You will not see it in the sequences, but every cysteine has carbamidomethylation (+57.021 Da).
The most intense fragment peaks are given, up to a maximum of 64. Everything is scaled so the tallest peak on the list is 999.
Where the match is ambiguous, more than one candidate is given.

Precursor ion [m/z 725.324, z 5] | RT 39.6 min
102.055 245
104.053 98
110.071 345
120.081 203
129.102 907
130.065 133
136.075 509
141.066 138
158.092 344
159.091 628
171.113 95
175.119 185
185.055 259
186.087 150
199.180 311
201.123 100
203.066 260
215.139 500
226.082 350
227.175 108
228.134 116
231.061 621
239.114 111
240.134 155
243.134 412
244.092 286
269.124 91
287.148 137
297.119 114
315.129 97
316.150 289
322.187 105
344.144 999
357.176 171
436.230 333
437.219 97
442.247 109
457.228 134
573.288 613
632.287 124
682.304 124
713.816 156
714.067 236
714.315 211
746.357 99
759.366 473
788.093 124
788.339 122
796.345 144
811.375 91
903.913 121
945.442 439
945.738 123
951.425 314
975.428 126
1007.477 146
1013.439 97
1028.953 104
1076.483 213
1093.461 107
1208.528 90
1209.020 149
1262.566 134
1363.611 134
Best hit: DDIIENAPTTHTEEYSGEEKTWMWWHNFR, 0.99
Modified residues: none
Calculated mass: 3621.5895 Da
Explained intensity: 73%
Backbone bonds with an ion: 17 of 28
Protein match: Protein arginine N-methyltransferase 5 (PRMT5, O14744)
Neutral mass: 3621.584 Da
Peak identities: 102.055 E immonium, 104.053 M immonium, 110.071 H immonium, 120.081 F immonium, 136.075 Y immonium, 158.092 y1-NH3, 159.091 W immonium, 175.119 y1, 186.087 int NA, 199.180 int II-CO, 203.066 a2, 215.139 int IE-CO, 226.082 int EN-H2O, 227.175 int II, 231.061 b2, 239.114 int TH, 243.134 int IE, 244.092 int EN, 287.148 y4^2, 297.119 int ENA-H2O, 315.129 int ENA, 316.150 a3, 322.187 y2, 344.144 b3, 357.176 int IEN, 436.230 y3, 457.228 b4, 573.288 y4, 682.304 y9^2, 746.357 y10^2, 759.366 y5, 903.913 y13^2, 945.442 y6, 951.425 y22^3, 1028.953 y15^2, 1076.483 y7, 1208.528 y18^2, 1209.020 y18^2 13C, 1262.566 y8, 1363.611 y9

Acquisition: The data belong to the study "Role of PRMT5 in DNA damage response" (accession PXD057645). Organism(s): Homo sapiens. Proteolytic enzyme: trypsin. MS/MS on Orbitrap Exploris 240, fragmentation by HCD.